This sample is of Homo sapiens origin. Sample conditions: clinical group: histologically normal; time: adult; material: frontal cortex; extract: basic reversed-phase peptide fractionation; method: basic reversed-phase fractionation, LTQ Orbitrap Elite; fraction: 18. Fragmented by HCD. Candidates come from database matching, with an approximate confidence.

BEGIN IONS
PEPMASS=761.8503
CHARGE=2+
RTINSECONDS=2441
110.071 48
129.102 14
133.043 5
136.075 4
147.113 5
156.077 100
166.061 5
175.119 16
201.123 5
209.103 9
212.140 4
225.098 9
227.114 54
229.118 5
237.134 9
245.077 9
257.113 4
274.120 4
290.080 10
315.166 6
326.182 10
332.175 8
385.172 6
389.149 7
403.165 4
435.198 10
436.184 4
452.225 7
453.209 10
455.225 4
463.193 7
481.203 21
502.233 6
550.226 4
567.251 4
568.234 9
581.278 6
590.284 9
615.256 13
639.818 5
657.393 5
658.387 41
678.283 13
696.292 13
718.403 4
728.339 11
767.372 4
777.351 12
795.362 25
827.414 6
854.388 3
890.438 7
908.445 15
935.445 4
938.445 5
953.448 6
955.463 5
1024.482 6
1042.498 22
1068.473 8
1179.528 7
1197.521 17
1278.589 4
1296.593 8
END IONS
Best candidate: EDVHSQVIC[Carbamidomethyl]EVAH
Chance of being right: 99%
Modified residues: carbamidomethylation on C9
Molecular formula: C63H99N19O23S
Calculated mass: 1521.6882 Da
Explained intensity: 79%
Bonds covered: 11 of 12
Neutral mass: 1521.686 Da
Stretches of unproven order: E1-D2
Interpreted peaks:
110.07 imm. H
133.04 imm. C(cam)
156.08 y1
201.12 internal EV-CO
209.10 y2-H2O
225.10 internal HS
227.11 y2
229.12 internal EV
237.13 internal VH
245.08 b2
274.12 internal IC[Carbamidomethyl]
290.08 internal C[Carbamidomethyl]E
315.17 internal SQV
326.18 y3
389.15 internal C[Carbamidomethyl]EV
403.17 internal IC[Carbamidomethyl]E
452.23 internal VHSQ
453.21 a4
455.23 y4
463.19 b4-H2O
481.20 b4
502.23 internal VIC[Carbamidomethyl]E
550.23 b5-H2O
568.23 b5
581.28 y10-H2O^2
590.28 y10^2
615.26 y5
639.82 y11^2
678.28 b6-H2O
696.29 b6
728.34 y6
767.37 a7
777.35 b7-H2O
795.36 b7
827.41 y7
890.44 b8-H2O
908.45 b8
938.45 y8-NH3
955.46 y8
1024.48 y9-H2O
1042.50 y9
1068.47 b9
1197.52 b10
1278.59 b11-H2O
1296.59 b11